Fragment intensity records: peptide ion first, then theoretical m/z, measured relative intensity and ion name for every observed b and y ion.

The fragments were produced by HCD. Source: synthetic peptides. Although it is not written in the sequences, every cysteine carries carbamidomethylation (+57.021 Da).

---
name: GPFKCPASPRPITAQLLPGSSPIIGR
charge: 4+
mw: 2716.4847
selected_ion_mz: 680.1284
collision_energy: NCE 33
productMz: [155.0815, 175.1190, 232.1404, 278.1843, 302.1499, 345.2245, 379.6863, 430.2449, 442.2534, 458.3085, 498.7955, 555.3613, 590.2755, 642.3933, 654.8477, 705.3715, 729.4254, 740.8901, 758.3654, 786.4468, 804.9194, 845.3975, 848.4650, 861.4614, 883.4996, 918.0035, 996.5837]
i: [9, 2, 2, 1, 5, 2, 1, 6, 31, 1, 1, 14, 10, 5, 5, 8, 7, 16, 1, 16, 56, 1, 4, 27, 100, 7, 2]
annotation: ["b(2)+", "y(1)+", "y(2)+", "y(5)++", "b(3)+", "y(3)+", "b(7)++", "b(4)+", "y(9)++", "y(4)+", "y(10)++", "y(5)+", "b(5)+", "y(6)+", "b(12)++", "b(13)++", "y(7)+", "b(14)++", "b(7)+", "y(8)+", "b(15)++", "b(8)+", "b(25)+++", "b(16)++", "y(9)+", "b(17)++", "y(10)+"]

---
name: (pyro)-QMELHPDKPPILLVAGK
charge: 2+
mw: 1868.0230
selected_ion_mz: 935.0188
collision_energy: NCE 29
productMz: [147.1128, 204.1343, 243.0798, 275.1714, 372.1224, 374.2398, 485.2065, 487.3239, 600.4079, 622.2654, 624.3897, 635.3184, 691.8605, 692.9192, 748.4025, 797.9367, 810.5447, 833.4553, 907.5975, 962.4400, 1035.6925, 1059.4928, 1150.7194, 1247.7722, 1269.6296, 1384.8311, 1495.7977, 1594.8662]
i: [15, 16, 4, 41, 12, 23, 3, 12, 10, 100, 6, 8, 16, 20, 23, 18, 4, 11, 33, 20, 15, 3, 7, 88, 4, 4, 6, 7]
annotation: ["y(1)+", "y(2)+", "b(2)+", "y(3)+", "b(3)+", "y(4)+", "b(4)+", "y(5)+", "y(6)+", "b(5)+", "y(12)++", "b(11)++", "b(12)++", "y(13)++", "b(13)++", "b(14)++", "y(8)+", "b(15)++", "y(9)+", "b(8)+", "y(10)+", "b(9)+", "y(11)+", "y(12)+", "b(11)+", "y(13)+", "b(13)+", "b(14)+"]

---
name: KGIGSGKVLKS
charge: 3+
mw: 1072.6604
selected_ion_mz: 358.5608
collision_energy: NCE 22
productMz: [106.0499, 186.1237, 223.6523, 234.1448, 287.6998, 299.2078, 314.6925, 316.2105, 356.2292, 364.2267, 388.2372, 420.7687, 443.2613, 444.7793, 446.2973, 473.2900, 484.8162, 500.2827, 574.3923, 628.3777, 631.4138, 727.4461, 775.4672, 840.5302]
i: [30, 7, 9, 17, 2, 3, 3, 3, 5, 9, 20, 19, 6, 10, 27, 100, 29, 14, 2, 10, 3, 3, 21, 8]
annotation: ["y(1)+", "b(2)+", "y(4)++", "y(2)+", "y(5)++", "b(3)+", "b(7)++", "y(6)++", "b(4)+", "b(8)++", "y(8)++", "b(9)++", "b(5)+", "y(9)++", "y(4)+", "y(10)++", "b(10)++", "b(6)+", "y(5)+", "b(7)+", "y(6)+", "b(8)+", "y(8)+", "b(9)+"]

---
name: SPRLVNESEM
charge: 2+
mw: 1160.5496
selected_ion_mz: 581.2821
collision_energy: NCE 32
productMz: [150.0583, 279.1009, 334.1979, 341.1932, 398.7192, 454.2773, 489.2397, 553.3456, 667.3886, 796.4312, 883.4632, 1012.5058]
i: [86, 5, 10, 15, 8, 17, 7, 56, 51, 100, 70, 75]
annotation: ["y(1)+", "y(2)+", "b(6)++", "b(3)+", "b(7)++", "b(4)+", "y(8)++", "b(5)+", "b(6)+", "b(7)+", "b(8)+", "b(9)+"]

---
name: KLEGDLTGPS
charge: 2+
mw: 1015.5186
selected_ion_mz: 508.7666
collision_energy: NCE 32
productMz: [203.1026, 242.1863, 260.1241, 361.1718, 371.2289, 428.2504, 474.2558, 543.2773, 656.3614, 757.4091, 814.4305]
i: [100, 3, 36, 5, 6, 4, 1, 14, 10, 16, 36]
annotation: ["y(2)+", "b(2)+", "y(3)+", "y(4)+", "b(3)+", "b(4)+", "y(5)+", "b(5)+", "b(6)+", "b(7)+", "b(8)+"]

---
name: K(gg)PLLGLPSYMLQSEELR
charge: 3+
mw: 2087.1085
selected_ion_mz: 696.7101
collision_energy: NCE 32
productMz: [175.1190, 288.2030, 340.1979, 417.2456, 437.7351, 453.2820, 460.7818, 542.3135, 546.2882, 566.3660, 607.8337, 623.3875, 633.3203, 676.8294, 736.4716, 761.3788, 874.4629, 920.5564, 1005.5034, 1083.6198, 1168.5667, 1214.6602, 1255.5988, 1327.7443, 1352.6515]
i: [15, 23, 3, 12, 3, 6, 3, 11, 21, 9, 8, 13, 92, 10, 70, 100, 83, 17, 39, 29, 11, 20, 9, 4, 4]
annotation: ["y(1)+", "y(2)+", "b(2)+", "y(3)+", "y(7)++", "b(3)+", "b(8)++", "b(9)++", "y(4)+", "b(4)+", "b(10)++", "b(5)+", "y(5)+", "y(11)++", "b(6)+", "y(6)+", "y(7)+", "b(8)+", "y(8)+", "b(9)+", "y(9)+", "b(10)+", "y(10)+", "b(11)+", "y(11)+"]